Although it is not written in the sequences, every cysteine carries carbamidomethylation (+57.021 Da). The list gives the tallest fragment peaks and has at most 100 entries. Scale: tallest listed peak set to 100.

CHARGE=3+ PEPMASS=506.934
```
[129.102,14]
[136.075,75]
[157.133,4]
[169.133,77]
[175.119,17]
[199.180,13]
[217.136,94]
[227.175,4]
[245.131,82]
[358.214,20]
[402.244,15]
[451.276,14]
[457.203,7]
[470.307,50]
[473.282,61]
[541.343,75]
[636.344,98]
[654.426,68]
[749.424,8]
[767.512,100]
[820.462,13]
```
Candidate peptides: {"VDNQIEALYAQVR": "almost certain"}
Chemical formula: C66H107N19O22 | Cleavages seen: 7 of 12 | Taxon: Pseudomonas putida | Precursor neutral mass: 1517.780 Da | Residues whose order the peaks leave open: V1-Q4, I5-E6, Q11-V12
Peak labels: y5 at 636.344, imm. Y at 136.075, y4 at 473.282, y1 at 175.119, y3 at 402.244, y7 at 820.462, y6 at 749.424, b4 at 457.203

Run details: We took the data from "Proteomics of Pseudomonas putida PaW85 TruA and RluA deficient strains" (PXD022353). Material from Pseudomonas putida KT2440 was analysed. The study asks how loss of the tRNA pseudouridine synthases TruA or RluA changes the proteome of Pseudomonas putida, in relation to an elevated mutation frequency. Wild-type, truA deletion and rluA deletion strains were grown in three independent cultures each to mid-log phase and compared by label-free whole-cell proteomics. Sample conditions: strain: PaW85 (KT2440 isogenic); material: whole cells; genotype: rluA deletion; medium: M9 glucose + casamino acids; time: mid-log phase. Cleavage enzyme: trypsin. Which instrument? LTQ Orbitrap XL.